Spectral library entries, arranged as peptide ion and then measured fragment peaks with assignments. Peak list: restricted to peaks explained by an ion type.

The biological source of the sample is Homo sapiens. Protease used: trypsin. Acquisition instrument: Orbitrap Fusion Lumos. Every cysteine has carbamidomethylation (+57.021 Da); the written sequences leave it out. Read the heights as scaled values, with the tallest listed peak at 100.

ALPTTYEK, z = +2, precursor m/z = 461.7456
129.102 9 y1-H2O
130.086 6 y1-NH3
136.076 4 imm(Y)
147.113 12 y1
157.133 97 a2
171.113 10 int PT-CO
185.128 19 b2
199.107 10 int PT
258.145 6 y2-H2O
265.118 4 int TY
276.155 8 y2
282.145 9 int PTT-H2O
300.155 7 int PTT
360.682 4 y6-H2O^2
369.687 100 y6^2
439.218 14 y3
540.265 33 y4
592.260 12 int PTTYE
623.303 5 y5-H2O
641.312 54 y5
720.354 9 y6-H2O
738.365 100 y6
Confidence: firm

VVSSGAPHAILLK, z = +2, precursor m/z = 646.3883
129.102 6 y1-H2O
147.112 15 y1
171.149 89 a2
199.144 37 b2
260.196 10 y2
303.129 7 int SSGA
396.261 10 y7^2
503.805 6 y10^2
547.320 26 y11^2
596.856 6 y12^2
791.512 49 y7
862.552 6 y8
1006.601 22 y10
1093.633 100 y11
Confidence: firm

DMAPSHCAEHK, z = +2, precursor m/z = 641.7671
129.102 16 y1-H2O
147.112 18 y1
219.079 84 a2
247.074 74 b2
266.160 14 y2-H2O
284.172 22 y2
318.112 18 b3
483.215 61 y8^2
518.734 31 y9^2
644.281 18 y5
682.259 27 int PSHCAE
868.372 36 y7
965.421 100 y8
999.364 21 b9
Confidence: firm